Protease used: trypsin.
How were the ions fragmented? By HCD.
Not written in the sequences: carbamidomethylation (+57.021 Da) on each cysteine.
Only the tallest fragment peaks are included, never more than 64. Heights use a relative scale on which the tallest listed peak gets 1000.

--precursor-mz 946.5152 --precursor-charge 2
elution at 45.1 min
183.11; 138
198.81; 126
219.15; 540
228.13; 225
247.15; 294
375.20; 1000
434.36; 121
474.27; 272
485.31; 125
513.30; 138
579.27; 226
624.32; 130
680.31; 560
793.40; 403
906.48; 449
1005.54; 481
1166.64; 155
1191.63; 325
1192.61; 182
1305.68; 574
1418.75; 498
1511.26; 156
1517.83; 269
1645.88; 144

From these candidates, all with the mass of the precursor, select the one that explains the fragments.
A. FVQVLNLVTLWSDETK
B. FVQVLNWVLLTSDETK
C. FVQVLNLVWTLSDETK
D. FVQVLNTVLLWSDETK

B, peptide FVQVLNWVLLTSDETK. In terms of matched b and y ions, the counts are 9 for A, 13 for B, 10 for C and 9 for D.

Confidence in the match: 0.99
Peak identities:
219.15	a2+
228.13	int. VQ
247.15	b2+
375.20	b3+
474.27	b4+
579.27	y5+
680.31	y6+
793.40	y7+
906.48	y8+
1005.54	y9+
1191.63	y10+
1305.68	y11+
1418.75	y12+
1517.83	y13+
1645.88	y14+